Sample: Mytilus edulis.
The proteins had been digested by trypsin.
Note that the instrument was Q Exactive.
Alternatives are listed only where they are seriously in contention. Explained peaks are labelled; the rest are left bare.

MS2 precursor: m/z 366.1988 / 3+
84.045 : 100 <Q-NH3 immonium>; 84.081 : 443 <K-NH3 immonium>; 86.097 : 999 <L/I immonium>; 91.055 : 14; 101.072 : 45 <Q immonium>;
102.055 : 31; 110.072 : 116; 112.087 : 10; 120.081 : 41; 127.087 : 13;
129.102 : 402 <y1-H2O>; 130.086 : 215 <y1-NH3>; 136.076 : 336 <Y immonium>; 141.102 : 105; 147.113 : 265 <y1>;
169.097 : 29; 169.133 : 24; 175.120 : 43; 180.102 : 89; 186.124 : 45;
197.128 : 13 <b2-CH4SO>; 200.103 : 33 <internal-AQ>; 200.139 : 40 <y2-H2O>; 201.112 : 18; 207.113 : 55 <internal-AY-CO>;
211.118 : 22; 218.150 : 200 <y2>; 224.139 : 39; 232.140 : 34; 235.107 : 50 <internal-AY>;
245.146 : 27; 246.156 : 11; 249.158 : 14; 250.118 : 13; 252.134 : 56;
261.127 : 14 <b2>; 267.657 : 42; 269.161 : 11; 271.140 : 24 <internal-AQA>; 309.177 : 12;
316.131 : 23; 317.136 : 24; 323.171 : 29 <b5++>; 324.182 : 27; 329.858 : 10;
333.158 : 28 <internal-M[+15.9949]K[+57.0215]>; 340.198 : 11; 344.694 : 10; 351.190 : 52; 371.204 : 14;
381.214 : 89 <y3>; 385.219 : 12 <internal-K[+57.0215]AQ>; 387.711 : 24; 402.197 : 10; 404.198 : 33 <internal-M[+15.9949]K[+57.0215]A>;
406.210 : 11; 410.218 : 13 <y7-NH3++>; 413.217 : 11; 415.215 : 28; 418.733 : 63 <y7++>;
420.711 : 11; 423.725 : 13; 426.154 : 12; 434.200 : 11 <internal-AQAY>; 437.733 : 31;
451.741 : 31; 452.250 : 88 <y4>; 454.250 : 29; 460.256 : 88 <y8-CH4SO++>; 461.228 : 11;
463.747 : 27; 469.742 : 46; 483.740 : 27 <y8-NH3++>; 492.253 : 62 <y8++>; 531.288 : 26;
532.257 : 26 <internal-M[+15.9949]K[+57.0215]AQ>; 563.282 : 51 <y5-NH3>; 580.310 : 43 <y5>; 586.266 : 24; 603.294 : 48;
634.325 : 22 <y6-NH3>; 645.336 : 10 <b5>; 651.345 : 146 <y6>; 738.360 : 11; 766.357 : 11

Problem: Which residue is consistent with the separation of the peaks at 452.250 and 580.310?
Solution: For a gap of 128.060, the match is glutamine (Q), with residue mass 128.059.

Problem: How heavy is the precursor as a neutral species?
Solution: Neutral mass: 1095.575 Da; formula: (m/z − 1.00728) × 3.

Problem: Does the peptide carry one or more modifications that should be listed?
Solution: Yes; oxidation on M2 and carbamidomethylation on K3.

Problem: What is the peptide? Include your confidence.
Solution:
1. IM[+15.9949]K[+57.0215]AQAYAK	0.90

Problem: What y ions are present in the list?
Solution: y1, y2, y3, y4, y5, y6, y7 and y8.

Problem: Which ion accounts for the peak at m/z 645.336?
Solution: m/z 645.336 is labelled b5, which refers to the first 5 residues (IMKAQ), charge 1+.